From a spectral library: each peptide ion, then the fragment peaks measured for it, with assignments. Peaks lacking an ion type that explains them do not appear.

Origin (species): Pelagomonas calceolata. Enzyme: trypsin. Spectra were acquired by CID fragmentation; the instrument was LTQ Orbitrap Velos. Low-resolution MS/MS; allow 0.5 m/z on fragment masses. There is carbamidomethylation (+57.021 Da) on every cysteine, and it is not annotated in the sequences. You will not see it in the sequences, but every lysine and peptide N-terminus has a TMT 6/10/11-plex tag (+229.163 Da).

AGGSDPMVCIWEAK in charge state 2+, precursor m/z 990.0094
376.26	7	y1
447.35	12	y2
474.37	4	a4
502.27	5	b4
576.40	6	y3
617.36	100	b5
618.33	24	b5 iso1
762.51	15	y4
763.52	6	y4 iso1
845.45	7	b7
875.61	6	y5
916.51	3	a8
944.58	14	b8
945.48	6	b8 iso1
1035.62	14	y6
1036.62	6	y6 iso1
1104.61	6	b9
1134.74	6	y7
1217.60	6	b10
1218.69	3	b10 iso1
1362.84	75	y9
1363.81	54	y9 iso1
1403.73	4	b11
1532.78	7	b12
1533.80	4	b12 iso1
Probability: 99%

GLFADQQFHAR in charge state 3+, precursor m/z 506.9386
175.04	18	y1
246.12	30	y2
265.73	13	y4++
320.72	8	y5-H2O++
367.39	15	b5++
383.19	61	y3
393.68	18	y6++
400.27	32	b2
451.30	13	y7++
530.28	100	y4
531.23	29	y4 iso1
547.36	90	b3
548.40	24	b3 iso1
569.03	9	b8++
618.41	78	b4
619.42	28	b4 iso1
637.61	29	b9++
641.35	14	y5-NH3
658.34	41	y5
659.38	18	y5 iso1
673.11	17	b10++
733.43	86	b5
734.39	31	b5 iso1
769.41	8	y6-NH3
786.43	8	y6
861.55	13	b6
Probability: 99%